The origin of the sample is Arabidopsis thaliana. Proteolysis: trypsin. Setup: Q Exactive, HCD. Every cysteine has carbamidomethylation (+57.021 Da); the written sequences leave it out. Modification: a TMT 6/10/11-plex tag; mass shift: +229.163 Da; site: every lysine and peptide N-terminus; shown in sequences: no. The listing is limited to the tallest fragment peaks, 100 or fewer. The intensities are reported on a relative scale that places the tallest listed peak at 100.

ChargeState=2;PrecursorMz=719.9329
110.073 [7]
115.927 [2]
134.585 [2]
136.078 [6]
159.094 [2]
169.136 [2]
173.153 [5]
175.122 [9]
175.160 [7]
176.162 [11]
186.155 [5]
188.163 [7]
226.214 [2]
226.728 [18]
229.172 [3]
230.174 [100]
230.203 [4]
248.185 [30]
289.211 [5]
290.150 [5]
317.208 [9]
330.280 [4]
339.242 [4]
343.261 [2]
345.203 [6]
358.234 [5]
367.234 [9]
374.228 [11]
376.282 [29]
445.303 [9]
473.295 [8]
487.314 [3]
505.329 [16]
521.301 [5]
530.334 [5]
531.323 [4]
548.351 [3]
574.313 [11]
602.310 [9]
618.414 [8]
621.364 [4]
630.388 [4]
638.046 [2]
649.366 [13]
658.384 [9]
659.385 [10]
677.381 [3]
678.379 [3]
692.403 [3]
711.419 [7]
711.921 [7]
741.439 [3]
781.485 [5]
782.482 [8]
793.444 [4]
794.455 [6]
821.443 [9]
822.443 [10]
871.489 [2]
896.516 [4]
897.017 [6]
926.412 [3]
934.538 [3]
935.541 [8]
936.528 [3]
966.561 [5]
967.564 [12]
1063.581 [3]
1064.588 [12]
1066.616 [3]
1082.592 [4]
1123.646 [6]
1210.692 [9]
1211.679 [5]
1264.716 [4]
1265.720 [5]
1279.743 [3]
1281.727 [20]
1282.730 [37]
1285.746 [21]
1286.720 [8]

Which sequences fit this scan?
SGVGQYLEK
ID confidence: very strong, 99%

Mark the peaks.
ion	m/z
Y immonium	136.078
intact tag	230.174
a1	289.211
b1	317.208
b2	374.228
y1	376.282
a3	445.303
b3	473.295
y2-H2O	487.314
y2	505.329
y3	618.414
a5	630.388
b5	658.384
prec-NH3^2	711.419
prec-NH3^2 13C	711.921
y4	781.485
a6	793.444
b6	821.443
b7	934.538
y6	966.561
b8	1063.581